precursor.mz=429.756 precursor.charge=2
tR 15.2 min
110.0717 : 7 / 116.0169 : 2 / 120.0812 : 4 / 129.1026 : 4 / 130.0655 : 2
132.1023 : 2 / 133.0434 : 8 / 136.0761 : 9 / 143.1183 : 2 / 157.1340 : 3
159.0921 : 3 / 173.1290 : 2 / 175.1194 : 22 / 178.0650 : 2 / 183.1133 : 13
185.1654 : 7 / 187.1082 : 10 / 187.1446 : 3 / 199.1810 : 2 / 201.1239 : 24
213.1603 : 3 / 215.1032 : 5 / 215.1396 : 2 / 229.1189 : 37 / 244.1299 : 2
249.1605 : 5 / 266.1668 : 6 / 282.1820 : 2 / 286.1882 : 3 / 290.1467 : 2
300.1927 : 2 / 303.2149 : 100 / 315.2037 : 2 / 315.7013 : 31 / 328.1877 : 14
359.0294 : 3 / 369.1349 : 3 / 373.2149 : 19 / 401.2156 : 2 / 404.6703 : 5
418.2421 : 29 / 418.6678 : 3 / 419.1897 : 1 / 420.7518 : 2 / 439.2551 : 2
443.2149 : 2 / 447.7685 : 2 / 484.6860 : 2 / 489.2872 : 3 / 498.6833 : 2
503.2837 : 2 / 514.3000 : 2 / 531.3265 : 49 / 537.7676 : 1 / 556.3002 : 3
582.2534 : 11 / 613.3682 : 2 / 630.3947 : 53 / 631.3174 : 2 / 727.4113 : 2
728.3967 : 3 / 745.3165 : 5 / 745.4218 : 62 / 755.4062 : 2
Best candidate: LDVLDKR
ID confidence: 99%
Alternative assignments: none
Formula: C37H67N11O12; Explained intensity: 79%; Cleavages seen: 6 of 6; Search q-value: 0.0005; Organism: Homo sapiens; Peptide ends: one end was not made by the enzyme; Order not shown by the fragments: none
Peak assignments: 175.1194 = y1+; 303.2149 = y2+; 418.2421 = y3+; 531.3265 = y4+; 266.1668 = y4++; 630.3947 = y5+; 315.7013 = y5++; 745.4218 = y6+; 373.2149 = y6++; 229.1189 = b2+; 328.1877 = b3+; 556.3002 = b5+; 286.1882 = y2-NH3+; 401.2156 = y3-NH3+; 514.3000 = y4-NH3+; 613.3682 = y5-NH3+; 727.4113 = y6-H2O+; 728.3967 = y6-NH3+; 201.1239 = a2+; 300.1927 = a3+; 420.7518 = precursor-H2O++; 185.1654 = internal-VL-CO; 187.1082 = internal-DV-CO; 213.1603 = internal-VL; 215.1032 = internal-DV; 244.1299 = internal-DK; 443.2149 = internal-DVLD

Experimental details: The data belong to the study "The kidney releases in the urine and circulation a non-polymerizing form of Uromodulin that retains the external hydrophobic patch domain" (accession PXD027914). Taxonomy: Homo sapiens. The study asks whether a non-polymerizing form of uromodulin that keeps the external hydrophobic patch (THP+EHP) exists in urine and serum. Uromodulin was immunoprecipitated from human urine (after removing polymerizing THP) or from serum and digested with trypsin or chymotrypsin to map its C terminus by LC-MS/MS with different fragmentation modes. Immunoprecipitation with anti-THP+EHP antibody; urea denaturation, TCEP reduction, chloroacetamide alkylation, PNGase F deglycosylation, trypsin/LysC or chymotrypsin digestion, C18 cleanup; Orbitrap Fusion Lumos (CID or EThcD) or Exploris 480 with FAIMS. Sample details: method: Orbitrap Fusion Lumos, trypsin digest, EThcD. Proteolysis: trypsin. Fragmentation was carried out by HCD.